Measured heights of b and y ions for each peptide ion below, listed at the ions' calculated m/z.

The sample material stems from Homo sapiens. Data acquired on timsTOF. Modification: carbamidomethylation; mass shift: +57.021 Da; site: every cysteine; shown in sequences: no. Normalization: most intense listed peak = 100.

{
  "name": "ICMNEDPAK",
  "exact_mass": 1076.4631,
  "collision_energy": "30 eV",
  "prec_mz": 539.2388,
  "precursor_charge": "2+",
  "peak_list": [[218.150, 23, "y2"], [274.122, 18, "b2"], [315.203, 89, "y3"], [405.162, 13, "b3"], [430.230, 22, "y4"], [519.205, 15, "b4"], [559.272, 49, "y5"], [648.248, 23, "b5"], [673.315, 57, "y6"], [763.275, 31, "b6"], [804.356, 100, "y7"], [931.365, 9, "b8"], [964.386, 67, "y8"]]
}

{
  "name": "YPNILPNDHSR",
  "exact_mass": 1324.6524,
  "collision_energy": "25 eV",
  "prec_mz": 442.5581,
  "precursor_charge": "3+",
  "peak_list": [[262.151, 69, "y2"], [363.170, 60, "y6^2"], [399.210, 34, "y3"], [419.712, 100, "y7^2"], [488.250, 29, "b4"], [514.237, 21, "y4"], [581.802, 97, "y10^2"], [628.280, 76, "y5"], [725.333, 52, "y6"], [838.417, 43, "y7"], [951.501, 22, "y8"], [1065.544, 33, "y9"]]
}

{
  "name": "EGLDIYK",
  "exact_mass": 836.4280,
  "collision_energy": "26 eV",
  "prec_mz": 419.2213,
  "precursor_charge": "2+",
  "peak_list": [[300.155, 100, "b3"], [310.176, 86, "y2"], [423.260, 51, "y3"], [538.287, 74, "y4"], [651.371, 71, "y5"], [691.330, 16, "b6"], [708.393, 55, "y6"]]
}

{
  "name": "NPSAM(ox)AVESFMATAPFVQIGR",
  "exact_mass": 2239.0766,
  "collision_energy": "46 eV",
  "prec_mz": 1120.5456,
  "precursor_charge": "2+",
  "peak_list": [[572.352, 46, "y5"], [588.245, 100, "b6"], [687.313, 48, "b7"], [816.356, 24, "b8"], [816.473, 15, "y7"], [903.388, 35, "b9"], [1190.635, 35, "y11"]]
}